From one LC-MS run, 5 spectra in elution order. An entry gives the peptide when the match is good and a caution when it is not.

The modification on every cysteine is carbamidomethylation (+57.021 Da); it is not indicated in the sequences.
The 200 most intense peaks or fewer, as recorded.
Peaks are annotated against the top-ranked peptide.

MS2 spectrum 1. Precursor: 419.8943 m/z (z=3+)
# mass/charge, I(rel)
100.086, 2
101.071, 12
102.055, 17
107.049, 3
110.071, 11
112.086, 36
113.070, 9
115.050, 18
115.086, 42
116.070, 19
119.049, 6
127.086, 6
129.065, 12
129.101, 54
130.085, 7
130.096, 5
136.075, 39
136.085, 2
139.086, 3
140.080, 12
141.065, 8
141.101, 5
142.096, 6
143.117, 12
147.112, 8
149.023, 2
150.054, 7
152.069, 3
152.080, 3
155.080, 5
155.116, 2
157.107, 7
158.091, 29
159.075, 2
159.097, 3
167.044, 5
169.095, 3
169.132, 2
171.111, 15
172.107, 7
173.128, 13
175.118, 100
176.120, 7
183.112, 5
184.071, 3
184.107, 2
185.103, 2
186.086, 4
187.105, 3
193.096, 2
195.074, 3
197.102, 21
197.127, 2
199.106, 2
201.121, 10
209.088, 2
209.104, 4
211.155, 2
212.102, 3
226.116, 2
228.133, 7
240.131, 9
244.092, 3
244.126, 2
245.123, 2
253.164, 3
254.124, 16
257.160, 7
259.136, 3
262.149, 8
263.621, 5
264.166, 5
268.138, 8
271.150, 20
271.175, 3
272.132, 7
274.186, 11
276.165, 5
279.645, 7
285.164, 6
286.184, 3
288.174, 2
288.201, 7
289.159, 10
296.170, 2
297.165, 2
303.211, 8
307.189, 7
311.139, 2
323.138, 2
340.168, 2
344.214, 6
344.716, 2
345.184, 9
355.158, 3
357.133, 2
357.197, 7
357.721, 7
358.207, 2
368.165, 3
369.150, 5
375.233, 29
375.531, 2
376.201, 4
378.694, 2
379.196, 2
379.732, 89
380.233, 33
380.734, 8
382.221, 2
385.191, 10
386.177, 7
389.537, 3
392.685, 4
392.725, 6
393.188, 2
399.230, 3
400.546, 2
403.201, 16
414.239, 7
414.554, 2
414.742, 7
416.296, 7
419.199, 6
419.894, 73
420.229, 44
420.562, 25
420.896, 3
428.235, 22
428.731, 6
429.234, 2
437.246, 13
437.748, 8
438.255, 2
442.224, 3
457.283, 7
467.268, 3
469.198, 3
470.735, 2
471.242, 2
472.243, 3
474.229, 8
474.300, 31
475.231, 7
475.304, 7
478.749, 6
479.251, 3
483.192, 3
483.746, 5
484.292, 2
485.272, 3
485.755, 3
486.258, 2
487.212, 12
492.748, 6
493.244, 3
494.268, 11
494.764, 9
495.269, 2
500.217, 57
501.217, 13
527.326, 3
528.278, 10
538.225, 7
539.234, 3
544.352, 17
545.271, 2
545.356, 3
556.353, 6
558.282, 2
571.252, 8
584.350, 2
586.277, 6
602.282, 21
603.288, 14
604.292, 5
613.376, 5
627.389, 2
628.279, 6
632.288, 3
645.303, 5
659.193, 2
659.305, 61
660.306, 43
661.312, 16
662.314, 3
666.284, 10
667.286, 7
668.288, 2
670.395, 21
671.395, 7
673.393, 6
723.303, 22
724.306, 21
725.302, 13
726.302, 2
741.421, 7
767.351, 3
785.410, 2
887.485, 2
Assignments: 175.118 = y1 | 274.186 = y2 | 375.233 = y3 | 474.300 = y4 | 344.214 = y6(2+) | 379.732 = y7(2+) | 437.246 = y8(2+) | 494.268 = y9(2+) | 115.050 = b2 | 271.150 = b3 | 385.191 = b4 | 500.217 = b5 | 571.252 = b6 | 628.279 = b7 | 442.224 = b9(2+) | 492.748 = b10(2+) | 157.107 = y1-H2O | 158.091 = y1-NH3 | 257.160 = y2-NH3 | 358.207 = y3-NH3 | 613.376 = y5-NH3 | 307.189 = y5-NH3(2+) | 670.395 = y6-NH3 | 485.755 = y9-NH3(2+) | 254.124 = b3-NH3 | 368.165 = b4-NH3 | 483.192 = b5-NH3 | 767.351 = b8-NH3 | 483.746 = b10-H2O(2+) | 357.197 = a4 | 419.894 = precursor(3+) | 244.092 = N(+0.98)AG internal | 285.164 = AGR internal | 386.177 = RNN(+0.98) internal | 112.086 = imm. R-NH3 | 176.120 = y1 M+1 | 344.716 = y6(2+) M+1 | 380.233 = y7(2+) M+1 | 380.734 = y7(2+) M+2 | 420.229 = precursor(3+) M+1 | 420.562 = precursor(3+) M+2 | 420.896 = precursor(3+) M+3 | 437.748 = y8(2+) M+1 | 475.304 = y4 M+1 | 486.258 = y9-NH3(2+) M+1 | 501.217 = b5 M+1 | 671.395 = y6-NH3 M+1
Potential peptides:
  GGRNN(+0.98)AGRVTVR, confident, 98%
Modifications: deamidation on N5; Formula: C49H88N22O17; Protein: Large ribosomal subunit protein uL2 (rplB, Q9L0D7)

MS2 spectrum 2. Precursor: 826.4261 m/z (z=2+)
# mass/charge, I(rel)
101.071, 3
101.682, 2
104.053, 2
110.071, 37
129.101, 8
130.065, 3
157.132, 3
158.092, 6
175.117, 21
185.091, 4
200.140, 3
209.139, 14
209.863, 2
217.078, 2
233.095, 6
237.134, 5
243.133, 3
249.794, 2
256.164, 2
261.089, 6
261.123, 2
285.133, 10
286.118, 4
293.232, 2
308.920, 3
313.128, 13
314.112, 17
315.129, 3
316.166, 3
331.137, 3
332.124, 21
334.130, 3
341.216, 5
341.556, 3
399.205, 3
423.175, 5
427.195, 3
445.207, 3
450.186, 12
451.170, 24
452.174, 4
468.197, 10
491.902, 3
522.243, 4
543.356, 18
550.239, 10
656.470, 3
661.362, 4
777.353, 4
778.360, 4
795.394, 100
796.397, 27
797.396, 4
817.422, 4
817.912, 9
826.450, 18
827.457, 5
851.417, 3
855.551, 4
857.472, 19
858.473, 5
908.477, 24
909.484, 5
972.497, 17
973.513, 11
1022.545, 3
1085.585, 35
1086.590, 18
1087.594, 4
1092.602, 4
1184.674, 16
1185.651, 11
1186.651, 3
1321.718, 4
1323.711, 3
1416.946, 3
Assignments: 175.117 = y1 | 543.356 = y5 | 857.472 = y8 | 972.497 = y9 | 1085.585 = y10 | 1184.674 = y11 | 1321.718 = y12 | 661.362 = y12(2+) | 331.137 = b2 | 468.197 = b3 | 795.394 = b6 | 158.092 = y1-NH3 | 313.128 = b2-H2O | 314.112 = b2-NH3 | 450.186 = b3-H2O | 451.170 = b3-NH3 | 550.239 = b4-NH3 | 777.353 = b6-H2O | 101.071 = a1 | 817.422 = precursor-H2O(2+) | 817.912 = precursor-NH3(2+) | 209.139 = HV-CO internal | 237.134 = HV internal | 315.129 = DAQ internal | 110.071 = imm. H | 452.174 = b3-NH3 M+1 | 778.360 = b6-H2O M+1 | 796.397 = b6 M+1 | 797.396 = b6 M+2 | 858.473 = y8 M+1 | 1086.590 = y10 M+1 | 1087.594 = y10 M+2
Potential peptides:
  QW(+15.99)HVIDAQDVVLGR, likely, 75%

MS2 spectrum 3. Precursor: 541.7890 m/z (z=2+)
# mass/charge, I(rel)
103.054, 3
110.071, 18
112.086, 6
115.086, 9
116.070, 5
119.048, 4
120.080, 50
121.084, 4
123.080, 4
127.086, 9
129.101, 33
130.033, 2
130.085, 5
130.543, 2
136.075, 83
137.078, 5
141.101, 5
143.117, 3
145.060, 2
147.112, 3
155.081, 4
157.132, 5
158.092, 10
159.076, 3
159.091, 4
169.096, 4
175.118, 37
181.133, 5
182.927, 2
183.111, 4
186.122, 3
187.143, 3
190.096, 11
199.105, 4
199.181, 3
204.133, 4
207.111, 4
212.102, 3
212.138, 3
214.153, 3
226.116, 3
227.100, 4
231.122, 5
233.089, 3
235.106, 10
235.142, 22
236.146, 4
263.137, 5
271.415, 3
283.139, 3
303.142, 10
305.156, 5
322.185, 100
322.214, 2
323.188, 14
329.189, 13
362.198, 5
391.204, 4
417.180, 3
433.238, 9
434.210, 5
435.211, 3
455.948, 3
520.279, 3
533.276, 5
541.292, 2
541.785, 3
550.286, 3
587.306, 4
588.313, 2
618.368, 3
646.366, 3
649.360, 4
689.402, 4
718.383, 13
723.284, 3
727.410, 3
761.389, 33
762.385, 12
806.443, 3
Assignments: 175.118 = y1 | 322.185 = y2 | 550.286 = y4 | 649.360 = y5 | 434.210 = b3 | 533.276 = b4 | 646.366 = b5 | 761.389 = b6 | 158.092 = y1-NH3 | 305.156 = y2-NH3 | 417.180 = b3-NH3 | 618.368 = a5 | 541.785 = precursor(2+) | 112.086 = imm. R-NH3 | 120.080 = imm. F | 136.075 = imm. Y | 121.084 = imm. F M+1 | 137.078 = imm. Y M+1 | 323.188 = y2 M+1 | 435.211 = b3 M+1
Potential peptides:
  (+43.01)-AYRVIDFR, likely, 65%

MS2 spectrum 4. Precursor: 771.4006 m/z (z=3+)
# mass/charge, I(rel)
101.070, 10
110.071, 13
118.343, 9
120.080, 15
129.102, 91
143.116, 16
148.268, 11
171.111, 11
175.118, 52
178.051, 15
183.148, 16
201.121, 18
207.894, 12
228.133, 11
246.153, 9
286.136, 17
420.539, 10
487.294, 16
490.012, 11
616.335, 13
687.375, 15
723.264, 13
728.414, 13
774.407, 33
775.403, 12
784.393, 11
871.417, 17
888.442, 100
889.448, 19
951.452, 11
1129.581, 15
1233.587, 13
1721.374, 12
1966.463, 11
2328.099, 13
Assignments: 175.118 = y1 | 246.153 = y2 | 487.294 = y4 | 616.335 = y5 | 687.375 = y6 | 774.407 = y7 | 888.442 = y8 | 1129.581 = y11 | 171.111 = b2 | 286.136 = b3 | 871.417 = y8-NH3 | 143.116 = a2 | 228.133 = IN internal | 101.070 = imm. Q | 775.403 = y7 M+1 | 889.448 = y8 M+1
Potential peptides:
  LGDPLDKNTDIGAINSAEQLAR as its M+1 isotope, probable, 90%
Modifications: none; Formula: C97H163N29O36; Protein: Aldehyde dehydrogenase (SCO4913, Q9AD84)

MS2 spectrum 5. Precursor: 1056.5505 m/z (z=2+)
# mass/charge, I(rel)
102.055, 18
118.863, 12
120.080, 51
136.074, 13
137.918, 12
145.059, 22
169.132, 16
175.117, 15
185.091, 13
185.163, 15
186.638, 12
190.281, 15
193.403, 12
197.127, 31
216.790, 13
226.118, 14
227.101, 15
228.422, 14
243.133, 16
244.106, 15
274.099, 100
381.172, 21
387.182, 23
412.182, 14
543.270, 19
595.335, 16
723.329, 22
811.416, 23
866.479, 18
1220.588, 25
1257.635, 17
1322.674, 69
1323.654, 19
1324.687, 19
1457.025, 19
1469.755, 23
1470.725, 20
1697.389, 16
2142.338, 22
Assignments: 595.335 = y5 | 811.416 = y7 | 1322.674 = y12 | 1469.755 = y13 | 145.059 = b2 | 274.099 = b3 | 387.182 = b4 | 543.270 = b6 | 227.101 = PE internal | 243.133 = EI internal | 102.055 = imm. E | 120.080 = imm. F
Potential peptides:
  SGEIVGVFPEATISESFTLK as its M+1 isotope, probable, 90%
Modifications: none; Formula: C96H151N21O32; Protein: Acyltransferase (SCO1085, Q9K3R3)

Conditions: The sample originates from Streptomyces coelicolor A3(2). The study tests whether the antibiotic-responsive transcription factor WblC (WhiB7) changes the protein composition of ribosomes during tetracycline stress in Streptomyces coelicolor. 70S ribosome fractions from untreated wild type, tetracycline-treated wild type and tetracycline-treated ΔwblC cells were compared by label-free quantitative proteomics. Sample conditions: strain: A3(2); material: 70S ribosome fraction; genotype: wblC deletion mutant; treatment: tetracycline; dose: 0.25 µg/ml; time: 2 h. Proteolytic enzyme: trypsin. Instrument and fragmentation method: Q Exactive, HCD.